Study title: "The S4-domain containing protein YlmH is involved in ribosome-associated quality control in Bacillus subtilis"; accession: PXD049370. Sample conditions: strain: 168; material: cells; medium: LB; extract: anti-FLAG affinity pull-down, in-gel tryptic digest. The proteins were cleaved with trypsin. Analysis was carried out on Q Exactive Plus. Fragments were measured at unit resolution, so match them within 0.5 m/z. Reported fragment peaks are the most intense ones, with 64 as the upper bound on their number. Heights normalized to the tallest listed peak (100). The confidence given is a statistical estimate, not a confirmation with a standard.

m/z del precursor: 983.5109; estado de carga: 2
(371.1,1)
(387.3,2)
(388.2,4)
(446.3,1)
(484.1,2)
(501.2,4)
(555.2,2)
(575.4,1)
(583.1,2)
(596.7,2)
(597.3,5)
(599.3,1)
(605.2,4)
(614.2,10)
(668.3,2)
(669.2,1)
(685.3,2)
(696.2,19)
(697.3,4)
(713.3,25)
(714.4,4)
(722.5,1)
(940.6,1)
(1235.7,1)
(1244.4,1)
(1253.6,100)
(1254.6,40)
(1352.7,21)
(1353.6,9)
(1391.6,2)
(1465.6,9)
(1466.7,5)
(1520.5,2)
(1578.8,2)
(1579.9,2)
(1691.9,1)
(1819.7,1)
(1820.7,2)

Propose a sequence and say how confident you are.
* NC[Carbamidomethyl]LLLVPSEFAFEWIK 99%

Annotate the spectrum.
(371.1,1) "b3-17"
(387.3,2) "unknown"
(388.2,4) "b3"
(446.3,1) "unknown"
(484.1,2) "b4-17"
(501.2,4) "b4"
(555.2,2) "unknown"
(575.4,1) "unknown"
(583.1,2) "unknown"
(596.7,2) "unknown"
(597.3,5) "b5-17"
(599.3,1) "unknown"
(605.2,4) "unknown"
(614.2,10) "b5"
(668.3,2) "unknown"
(669.2,1) "unknown"
(685.3,2) "a6"
(696.2,19) "b6-17"
(697.3,4) "b6-17+i"
(713.3,25) "b6"
(714.4,4) "b6+i"
(722.5,1) "unknown"
(940.6,1) "unknown"
(1235.7,1) "unknown"
(1244.4,1) "unknown"
(1253.6,100) "y10"
(1254.6,40) "y10+i"
(1352.7,21) "y11"
(1353.6,9) "y11+i"
(1391.6,2) "b12"
(1465.6,9) "y12"
(1466.7,5) "y12+i"
(1520.5,2) "b13"
(1578.8,2) "y13"
(1579.9,2) "y13+i"
(1691.9,1) "unknown"
(1819.7,1) "unknown"
(1820.7,2) "unknown"

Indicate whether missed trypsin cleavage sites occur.
There are none.

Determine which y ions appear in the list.
y10, y11, y12 and y13.

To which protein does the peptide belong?
Replication initiation factor RepA (repA, Q84BM6), residues 302 to 317.

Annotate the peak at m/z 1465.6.
The m/z 1465.6 peak is y12, meaning the last 12 residues (LVPSEFAFEWIK), charge 1+.